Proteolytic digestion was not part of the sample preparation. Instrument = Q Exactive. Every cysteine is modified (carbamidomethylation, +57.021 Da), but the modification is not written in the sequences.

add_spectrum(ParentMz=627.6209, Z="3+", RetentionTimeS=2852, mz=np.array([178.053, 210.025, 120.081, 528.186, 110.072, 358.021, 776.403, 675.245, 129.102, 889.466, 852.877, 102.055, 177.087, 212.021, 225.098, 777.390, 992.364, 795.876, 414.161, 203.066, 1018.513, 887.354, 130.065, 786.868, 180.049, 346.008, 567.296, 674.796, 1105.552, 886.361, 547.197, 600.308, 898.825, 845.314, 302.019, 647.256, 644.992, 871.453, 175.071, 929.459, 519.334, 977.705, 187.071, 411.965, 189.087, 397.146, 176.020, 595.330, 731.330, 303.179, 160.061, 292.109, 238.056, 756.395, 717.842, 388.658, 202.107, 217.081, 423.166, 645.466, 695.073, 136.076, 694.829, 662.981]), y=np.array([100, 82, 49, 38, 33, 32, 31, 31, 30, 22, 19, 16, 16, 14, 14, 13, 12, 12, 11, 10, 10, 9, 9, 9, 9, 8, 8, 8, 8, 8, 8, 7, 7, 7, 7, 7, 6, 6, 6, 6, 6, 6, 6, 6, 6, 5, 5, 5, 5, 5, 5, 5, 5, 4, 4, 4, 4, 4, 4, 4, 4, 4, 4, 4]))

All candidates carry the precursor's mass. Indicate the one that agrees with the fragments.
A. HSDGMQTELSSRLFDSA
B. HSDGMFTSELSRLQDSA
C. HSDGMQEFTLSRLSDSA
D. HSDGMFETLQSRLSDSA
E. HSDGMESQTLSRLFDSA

Answer: B
Counting the matched b and y ions gives 6 for A, 15 for B, 6 for C, 7 for D and 6 for E.

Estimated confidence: high, 99%
Fragment matches: {"102.055": "imm E", "110.072": "imm H", "120.081": "imm F", "177.087": "y(2)", "225.098": "b(2)", "292.109": "y(3)", "388.658": "b(7) 2+", "397.146": "b(4)", "423.166": "b(8)-H2O 2+", "528.186": "b(5)", "647.256": "a(6)", "674.796": "b(12) 2+", "675.245": "b(6)", "731.330": "b(13) 2+", "776.403": "y(7)", "786.868": "b(14)-NH3 2+", "845.314": "b(8)-H2O", "852.877": "b(15) 2+", "871.453": "y(8)-H2O", "889.466": "y(8)", "992.364": "b(9)", "1018.513": "y(9)", "1105.552": "y(10)"}